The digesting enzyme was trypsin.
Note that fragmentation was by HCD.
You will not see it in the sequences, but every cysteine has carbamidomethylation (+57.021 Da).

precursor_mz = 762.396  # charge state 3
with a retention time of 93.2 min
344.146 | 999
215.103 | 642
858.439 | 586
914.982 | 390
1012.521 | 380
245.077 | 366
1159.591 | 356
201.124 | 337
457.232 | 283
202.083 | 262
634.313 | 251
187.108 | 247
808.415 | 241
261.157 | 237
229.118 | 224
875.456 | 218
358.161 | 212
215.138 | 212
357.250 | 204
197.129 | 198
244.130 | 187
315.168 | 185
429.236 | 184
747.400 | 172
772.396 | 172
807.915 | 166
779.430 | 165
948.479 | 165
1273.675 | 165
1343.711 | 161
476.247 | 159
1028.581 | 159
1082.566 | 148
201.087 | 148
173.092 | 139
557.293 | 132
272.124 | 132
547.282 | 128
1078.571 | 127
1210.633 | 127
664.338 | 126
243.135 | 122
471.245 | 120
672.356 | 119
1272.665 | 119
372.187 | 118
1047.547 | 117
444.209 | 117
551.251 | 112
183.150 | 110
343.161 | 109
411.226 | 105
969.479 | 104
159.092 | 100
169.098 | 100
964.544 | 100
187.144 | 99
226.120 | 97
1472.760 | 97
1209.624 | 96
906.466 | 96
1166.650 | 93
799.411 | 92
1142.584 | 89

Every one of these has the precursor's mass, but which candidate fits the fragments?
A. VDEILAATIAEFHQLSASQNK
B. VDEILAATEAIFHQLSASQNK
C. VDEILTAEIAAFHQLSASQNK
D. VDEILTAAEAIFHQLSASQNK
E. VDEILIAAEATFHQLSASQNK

The peptide is VDEILTAAEAIFHQLSASQNK (D).

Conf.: 99%
Assignments: {"173.09": "internal TA", "187.11": "a2", "187.14": "internal LT-CO", "197.13": "internal LT-H2O", "201.09": "internal AE", "215.10": "b2", "215.14": "internal LT", "243.14": "internal EI", "244.13": "y2-NH3", "245.08": "internal DE", "261.16": "y2", "272.12": "internal AAE", "343.16": "internal AAEA", "344.15": "b3", "358.16": "internal DEI", "372.19": "y3-NH3", "429.24": "a4", "457.23": "b4", "471.25": "internal DEIL", "476.25": "y4", "547.28": "y5", "634.31": "y6", "672.36": "y12²⁺", "747.40": "y7", "772.40": "y14²⁺", "799.41": "y15-NH3²⁺", "807.92": "y15²⁺", "808.42": "y15²⁺ isotope", "858.44": "y16²⁺", "875.46": "y8", "906.47": "y17-NH3²⁺", "914.98": "y17²⁺", "1012.52": "y9", "1159.59": "y10", "1272.67": "y11", "1273.68": "b12", "1343.71": "y12", "1472.76": "y13"}
Likely co-fragmented peptide: VTTPEEIAQVATISANGDTVVGNLISDAMK [z=4] - b2 201.12, y5 551.25, y6 664.34, y9 948.48, y10 1047.55